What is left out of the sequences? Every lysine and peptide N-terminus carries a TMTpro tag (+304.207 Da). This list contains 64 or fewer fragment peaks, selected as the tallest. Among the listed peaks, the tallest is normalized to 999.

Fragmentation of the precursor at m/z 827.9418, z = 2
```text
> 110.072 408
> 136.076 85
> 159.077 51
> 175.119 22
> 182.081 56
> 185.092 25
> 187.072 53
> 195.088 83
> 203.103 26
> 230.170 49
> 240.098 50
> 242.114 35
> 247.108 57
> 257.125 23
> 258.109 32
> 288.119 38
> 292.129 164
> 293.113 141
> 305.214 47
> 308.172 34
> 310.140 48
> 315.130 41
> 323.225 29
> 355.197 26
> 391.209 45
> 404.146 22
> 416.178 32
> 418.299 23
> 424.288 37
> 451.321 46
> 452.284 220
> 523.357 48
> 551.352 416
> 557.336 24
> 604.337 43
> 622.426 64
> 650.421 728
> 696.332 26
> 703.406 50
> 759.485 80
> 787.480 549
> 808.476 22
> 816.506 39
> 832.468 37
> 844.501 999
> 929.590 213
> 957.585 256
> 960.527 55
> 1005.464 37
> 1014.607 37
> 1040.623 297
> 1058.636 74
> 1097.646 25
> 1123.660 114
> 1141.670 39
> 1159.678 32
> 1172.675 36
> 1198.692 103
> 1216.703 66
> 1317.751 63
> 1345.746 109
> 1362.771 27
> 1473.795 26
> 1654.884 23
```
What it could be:
#1 FVVHGLTTGEQY, probability 0.99
Formula: C70[13C]7H116N16[15N]2O22 | Monoisotopic mass: 1653.8687 Da | Backbone bonds with an ion: 11 of 11 | Protein match: Myomesin-2 (MYOM2, P54296) | Location: 669-680 | Species: Homo sapiens | Neutral mass: 1653.869 Da | Order not fixed by the main ion series: none
Fragment assignments:
y1	182.081
y2	310.140
y9	1005.464
b1	452.284
b2	551.352
b3	650.421
b4	787.480
b5	844.501
b6	957.585
b7	1058.636
b8	1159.678
b9	1216.703
b10	1345.746
b11	1473.795
y2-H2O	292.129
y2-NH3	293.113
b7-H2O	1040.623
b8-H2O	1141.670
b9-H2O	1198.692
a1	424.288
a2	523.357
a3	622.426
a4	759.485
a5	816.506
a6	929.590
a10	1317.751
parent	1654.884
int TG	159.077
int TT-H2O	185.092
int GE	187.072
int HG	195.088
int TT	203.103
int EQ-H2O	240.098
int EQ	258.109
int TGE	288.119
int HGL	308.172
int GEQ	315.130
int TGEQ	416.178
imm H	110.072
imm Y	136.076
cleaved tag	305.214

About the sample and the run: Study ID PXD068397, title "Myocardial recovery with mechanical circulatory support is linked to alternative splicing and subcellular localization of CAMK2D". The sample analysed here came from Homo sapiens. The peptides result from digestion with trypsin. Mass spectrometer used: Q Exactive HF-X. The peak lists were processed by MaxQuant, which moves fragments of known charge to their 1+ m/z.